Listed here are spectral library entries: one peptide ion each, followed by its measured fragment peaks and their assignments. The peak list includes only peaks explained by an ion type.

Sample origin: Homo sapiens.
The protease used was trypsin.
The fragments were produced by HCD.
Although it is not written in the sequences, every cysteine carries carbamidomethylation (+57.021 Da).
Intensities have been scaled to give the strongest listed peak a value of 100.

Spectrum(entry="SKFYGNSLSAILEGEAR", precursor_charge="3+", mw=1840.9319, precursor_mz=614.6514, masses=np.array([120.081, 136.076, 175.119, 246.156, 432.220, 561.263, 674.347, 784.359, 787.431, 858.469, 945.500, 1037.504, 1055.514, 1150.595, 1168.604]), heights=np.array([100, 47, 14, 16, 31, 37, 53, 6, 14, 7, 17, 4, 11, 2, 5]), ion=["imm. F", "imm. Y", "y1", "y2", "y4", "y5", "y6", "b7", "y7", "y8", "y9", "b10-H2O", "b10", "b11-H2O", "b11"])
Posterior probability: 99%